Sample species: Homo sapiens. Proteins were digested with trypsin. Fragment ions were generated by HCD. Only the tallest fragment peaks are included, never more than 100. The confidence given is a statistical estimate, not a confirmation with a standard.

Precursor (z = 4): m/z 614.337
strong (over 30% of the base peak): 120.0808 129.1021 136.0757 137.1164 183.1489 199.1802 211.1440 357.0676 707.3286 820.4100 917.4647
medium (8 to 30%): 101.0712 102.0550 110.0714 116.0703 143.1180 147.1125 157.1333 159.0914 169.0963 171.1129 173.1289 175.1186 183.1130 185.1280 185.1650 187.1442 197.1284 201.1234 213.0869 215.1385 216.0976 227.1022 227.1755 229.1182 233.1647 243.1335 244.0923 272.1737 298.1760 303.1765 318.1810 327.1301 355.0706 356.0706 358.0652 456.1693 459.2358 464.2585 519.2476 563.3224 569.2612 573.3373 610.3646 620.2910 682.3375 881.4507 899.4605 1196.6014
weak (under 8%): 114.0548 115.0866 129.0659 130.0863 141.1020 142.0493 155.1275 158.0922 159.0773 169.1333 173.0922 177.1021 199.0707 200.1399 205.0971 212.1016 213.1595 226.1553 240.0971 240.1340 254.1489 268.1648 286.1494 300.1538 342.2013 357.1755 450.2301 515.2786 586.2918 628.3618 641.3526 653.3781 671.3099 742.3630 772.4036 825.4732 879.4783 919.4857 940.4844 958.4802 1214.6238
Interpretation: ETNELLKELGSLPLPLSTSEQR
ID confidence: probable, 90%
Formula: C106H180N28O38
Matched intensity: 29%
Backbone bonds with an ion: 8 of 21
Source protein: Syntaxin-12 (STX12, Q86Y82)
Residues: 76-97
Order not fixed by the main ion series: E1-S11, L12-L14, S19-E20
Ions assigned: immonium Q 101.0712, a1 102.0550, y1-NH3 158.0922, y1 175.1186, b2-H2O 213.0869, y2-NH3 286.1494, internal SLP 298.1760, internal ELG 300.1538, y2 303.1765, b3-H2O 327.1301, internal NEL 357.1755, y8-H2O(2+) 450.2301, b4-H2O 456.1693, y8(2+) 459.2358, y4 519.2476, b5-H2O 569.2612, y5 620.2910, b6-H2O 682.3375, y6 707.3286, y7 820.4100, y8-H2O 899.4605, y8 917.4647, b11-H2O 1196.6014, b11 1214.6238